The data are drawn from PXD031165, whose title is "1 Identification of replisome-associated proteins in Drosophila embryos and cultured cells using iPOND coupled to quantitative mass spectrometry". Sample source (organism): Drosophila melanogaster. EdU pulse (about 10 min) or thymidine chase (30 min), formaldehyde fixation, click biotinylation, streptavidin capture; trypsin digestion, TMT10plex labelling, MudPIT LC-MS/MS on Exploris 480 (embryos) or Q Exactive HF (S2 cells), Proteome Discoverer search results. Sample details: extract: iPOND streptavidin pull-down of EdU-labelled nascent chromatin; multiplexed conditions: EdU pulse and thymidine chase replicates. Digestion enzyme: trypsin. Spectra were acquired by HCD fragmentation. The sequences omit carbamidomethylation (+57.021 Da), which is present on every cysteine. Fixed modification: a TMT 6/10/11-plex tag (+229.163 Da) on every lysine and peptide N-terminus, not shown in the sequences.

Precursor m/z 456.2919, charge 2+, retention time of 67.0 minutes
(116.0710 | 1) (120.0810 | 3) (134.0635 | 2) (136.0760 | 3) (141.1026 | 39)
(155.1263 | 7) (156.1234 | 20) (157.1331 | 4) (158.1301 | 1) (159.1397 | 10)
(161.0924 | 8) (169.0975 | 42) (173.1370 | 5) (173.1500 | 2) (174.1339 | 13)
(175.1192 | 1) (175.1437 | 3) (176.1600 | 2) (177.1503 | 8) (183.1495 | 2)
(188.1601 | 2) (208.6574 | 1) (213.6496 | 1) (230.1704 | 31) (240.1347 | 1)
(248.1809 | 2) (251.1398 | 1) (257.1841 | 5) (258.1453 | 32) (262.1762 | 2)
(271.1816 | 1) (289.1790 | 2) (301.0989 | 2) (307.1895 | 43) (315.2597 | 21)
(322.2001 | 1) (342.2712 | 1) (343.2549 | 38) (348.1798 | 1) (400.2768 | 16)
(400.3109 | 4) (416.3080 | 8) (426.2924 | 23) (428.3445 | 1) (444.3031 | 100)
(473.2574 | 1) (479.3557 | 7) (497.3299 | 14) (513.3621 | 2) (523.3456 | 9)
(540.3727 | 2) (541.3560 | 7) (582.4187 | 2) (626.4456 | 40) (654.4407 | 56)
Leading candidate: LTPLPAA
Confidence: 95%
Modified residues: only the fixed ones
Monoisotopic mass: 910.5691 Da
Share of listed intensity explained: 70%
Protein: SD10469p (Dmel\CG8468, Q7K1L4)
Species: Drosophila melanogaster
Order taken from the database: none
Peak assignments:
b2: 444.30
b4: 654.44
int. PA: 169.10
a4: 626.45
int. PA-CO: 141.10
b1: 343.25
y3: 258.15
intact tag: 230.17
b2-H2O: 426.29
a1: 315.26
b3-H2O: 523.35
y2: 161.09
a2: 416.31
b3: 541.36
a3: 513.36
y3-H2O: 240.13